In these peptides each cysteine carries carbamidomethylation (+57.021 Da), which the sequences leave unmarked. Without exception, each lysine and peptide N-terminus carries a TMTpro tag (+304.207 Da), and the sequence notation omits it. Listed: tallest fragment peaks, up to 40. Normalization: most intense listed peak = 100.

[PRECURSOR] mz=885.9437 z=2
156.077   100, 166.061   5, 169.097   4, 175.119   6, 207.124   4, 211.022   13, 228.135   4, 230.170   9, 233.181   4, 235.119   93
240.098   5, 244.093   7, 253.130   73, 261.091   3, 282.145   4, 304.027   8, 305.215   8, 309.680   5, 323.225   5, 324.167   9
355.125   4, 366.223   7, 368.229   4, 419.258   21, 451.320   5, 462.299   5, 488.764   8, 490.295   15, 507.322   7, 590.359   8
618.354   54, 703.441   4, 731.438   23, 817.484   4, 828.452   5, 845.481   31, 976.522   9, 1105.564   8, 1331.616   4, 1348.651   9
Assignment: NAQLNMEQDVAPH
Reliability: 0.99
Theoretical neutral mass: 1769.8691 Da | Precursor error: +2.1 ppm | Cleavages seen: 11 of 12 | Protein's organism: Rattus norvegicus | Order taken from the database: Q8-D9
Fragment ions:
156.077   100 = y1, 166.061   5 = unassigned, 169.097   4 = internal AP, 175.119   6 = unassigned, 207.124   4 = unassigned, 211.022   13 = unassigned, 228.135   4 = internal LN, 230.170   9 = unassigned, 233.181   4 = unassigned, 235.119   93 = y2-H2O
240.098   5 = unassigned, 244.093   7 = internal QD, 253.130   73 = y2, 261.091   3 = internal ME, 282.145   4 = unassigned, 304.027   8 = unassigned, 305.215   8 = intact tag, 309.680   5 = unassigned, 323.225   5 = unassigned, 324.167   9 = y3
355.125   4 = unassigned, 366.223   7 = unassigned, 368.229   4 = unassigned, 419.258   21 = b1, 451.320   5 = unassigned, 462.299   5 = a2, 488.764   8 = unassigned, 490.295   15 = b2, 507.322   7 = unassigned, 590.359   8 = a3
618.354   54 = b3, 703.441   4 = a4, 731.438   23 = b4, 817.484   4 = a5, 828.452   5 = b5-NH3, 845.481   31 = b5, 976.522   9 = b6, 1105.564   8 = b7, 1331.616   4 = b9-NH3, 1348.651   9 = b9

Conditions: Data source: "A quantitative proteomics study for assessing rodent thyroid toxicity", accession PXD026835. organism=Rattus norvegicus. Sample conditions: strain: Wistar (RjHan:WI), male; material: liver; fraction: 1. The proteins had been digested by trypsin. These are HCD spectra acquired on Q Exactive HF.